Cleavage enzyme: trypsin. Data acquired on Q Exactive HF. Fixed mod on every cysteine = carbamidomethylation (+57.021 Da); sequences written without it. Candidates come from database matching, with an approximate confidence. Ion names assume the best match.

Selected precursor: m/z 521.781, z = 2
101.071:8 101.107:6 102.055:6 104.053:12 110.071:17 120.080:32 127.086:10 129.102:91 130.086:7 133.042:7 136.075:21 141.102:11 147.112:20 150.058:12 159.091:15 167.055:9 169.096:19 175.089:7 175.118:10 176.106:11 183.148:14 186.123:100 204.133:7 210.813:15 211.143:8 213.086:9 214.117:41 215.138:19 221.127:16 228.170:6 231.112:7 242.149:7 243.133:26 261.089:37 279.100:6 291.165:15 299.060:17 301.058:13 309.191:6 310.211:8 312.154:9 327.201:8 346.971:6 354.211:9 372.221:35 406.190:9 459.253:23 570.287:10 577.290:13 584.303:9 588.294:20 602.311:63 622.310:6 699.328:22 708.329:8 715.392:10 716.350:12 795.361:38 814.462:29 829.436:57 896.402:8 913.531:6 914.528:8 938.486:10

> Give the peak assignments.
147.112 [y1] | 204.133 [y2] | 372.221 [y4] | 459.253 [y5] | 588.294 [y6] | 716.350 [y7] | 829.436 [y8] | 214.117 [b2] | 327.201 [b3] | 584.303 [b5] | 129.102 [y1-H2O] | 130.086 [y1-NH3] | 354.211 [y4-H2O] | 221.127 [y5-H2O^2+] | 570.287 [y6-H2O] | 699.328 [y7-NH3] | 309.191 [b3-H2O] | 186.123 [a2] | 101.071 [Imm-Q] | 101.107 [Imm-K] | 102.055 [Imm-E]

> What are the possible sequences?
{"NVLQESPAGK": "high, 99%"}

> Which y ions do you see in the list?
y1, y2, y4, y5, y6, y7 and y8.

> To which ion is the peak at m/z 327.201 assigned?
The m/z 327.201 peak is b3, meaning the first 3 residues (NVL), charge 1+.